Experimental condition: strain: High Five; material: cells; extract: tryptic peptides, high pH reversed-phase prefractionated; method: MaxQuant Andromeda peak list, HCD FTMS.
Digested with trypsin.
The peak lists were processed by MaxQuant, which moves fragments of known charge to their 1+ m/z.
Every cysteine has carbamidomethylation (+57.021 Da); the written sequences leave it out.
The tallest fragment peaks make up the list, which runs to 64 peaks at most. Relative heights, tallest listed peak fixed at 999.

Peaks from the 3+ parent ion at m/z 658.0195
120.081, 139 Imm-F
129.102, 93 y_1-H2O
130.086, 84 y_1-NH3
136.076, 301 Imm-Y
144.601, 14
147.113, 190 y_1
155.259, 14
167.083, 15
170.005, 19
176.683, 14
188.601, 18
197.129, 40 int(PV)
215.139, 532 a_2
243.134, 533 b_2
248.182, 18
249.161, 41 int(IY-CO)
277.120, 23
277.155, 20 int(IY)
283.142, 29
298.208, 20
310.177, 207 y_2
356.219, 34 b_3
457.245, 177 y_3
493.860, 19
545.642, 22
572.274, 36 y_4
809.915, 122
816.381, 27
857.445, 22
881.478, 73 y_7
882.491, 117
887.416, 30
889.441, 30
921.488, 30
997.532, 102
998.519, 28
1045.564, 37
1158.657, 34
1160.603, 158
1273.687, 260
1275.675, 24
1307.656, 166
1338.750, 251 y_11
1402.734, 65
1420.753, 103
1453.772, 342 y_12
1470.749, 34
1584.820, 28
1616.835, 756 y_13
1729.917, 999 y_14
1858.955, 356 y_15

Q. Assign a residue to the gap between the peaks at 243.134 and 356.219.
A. The gap amounts to 113.085; the matching residue is leucine or isoleucine (L/I) at residue mass 113.084.

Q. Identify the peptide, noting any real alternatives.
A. LEIYDSLTRPVIDFYK
Estimated probability: 0.99

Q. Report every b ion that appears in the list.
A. b2 and b3.

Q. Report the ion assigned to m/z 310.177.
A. m/z 310.177 represents y_2, namely the last 2 residues (YK), charge 1+.

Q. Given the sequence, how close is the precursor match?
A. Error +0.7 ppm vs. calculated m/z 658.0191.

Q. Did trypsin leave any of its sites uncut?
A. The peptide contains none.